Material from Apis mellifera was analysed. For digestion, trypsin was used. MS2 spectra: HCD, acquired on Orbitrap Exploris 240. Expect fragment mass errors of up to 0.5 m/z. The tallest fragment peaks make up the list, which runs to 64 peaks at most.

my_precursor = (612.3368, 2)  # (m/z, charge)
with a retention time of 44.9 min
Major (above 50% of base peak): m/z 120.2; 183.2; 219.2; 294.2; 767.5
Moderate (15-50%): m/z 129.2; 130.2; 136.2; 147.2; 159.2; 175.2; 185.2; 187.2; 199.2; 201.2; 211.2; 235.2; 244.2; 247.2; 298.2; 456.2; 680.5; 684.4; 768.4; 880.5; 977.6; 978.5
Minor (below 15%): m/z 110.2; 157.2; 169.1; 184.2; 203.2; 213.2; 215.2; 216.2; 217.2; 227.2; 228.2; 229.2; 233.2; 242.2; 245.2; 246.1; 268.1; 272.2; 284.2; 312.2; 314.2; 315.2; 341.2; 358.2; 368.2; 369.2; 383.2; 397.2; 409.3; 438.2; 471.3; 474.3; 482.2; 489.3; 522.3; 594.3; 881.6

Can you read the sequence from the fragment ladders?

The precursor at m/z 612.3368 with charge 2+ has a neutral mass of 1222.659 Da.

y series, reading in from the C-terminus, initial value water plus a proton (19.018):
y1 147.2: +128.2 = K/Q
y2 294.2: +147.0 = F
y3 409.3: +115.1 = D
y4 522.3: +113.0 = L/I
y6 680.5: +158.2 = a gap consistent with A + S, or G + T
y7 767.5: +87.0 = S
y8 880.5: +113.0 = L/I
y9 977.6: +97.1 = P
From the last y ion to the intact peptide (MH+): 246.1 = a gap consistent with D + M, or F + V, or M(+15.99) + V

Reading, N- to C-terminus: [246.1]PLS[158.2]LDF(K/Q) (unresolved stretches are given as masses). Read L as L or I.

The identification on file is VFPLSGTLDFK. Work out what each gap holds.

VF accounts for the 246.1 gap (calc. 246.137).
GT accounts for the 158.2 gap (calc. 158.069).
Its calculated mass is 1222.660 Da, and the precursor gives 1222.659.

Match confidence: 99%
Annotated peaks: F immonium at 120.2 | y1 at 147.2 | a2 at 219.2 | b2-18 at 229.2 | b2 at 247.2 | y2 at 294.2 | y5(2+) at 312.2 | y3 at 409.3 | y9(2+) at 489.3 | y4 at 522.3 | y6 at 680.5 | b7-18 at 684.4 | y7 at 767.5 | y7 iso1 at 768.4 | y8 at 880.5 | y8 iso1 at 881.6 | y9 at 977.6 | y9 iso1 at 978.5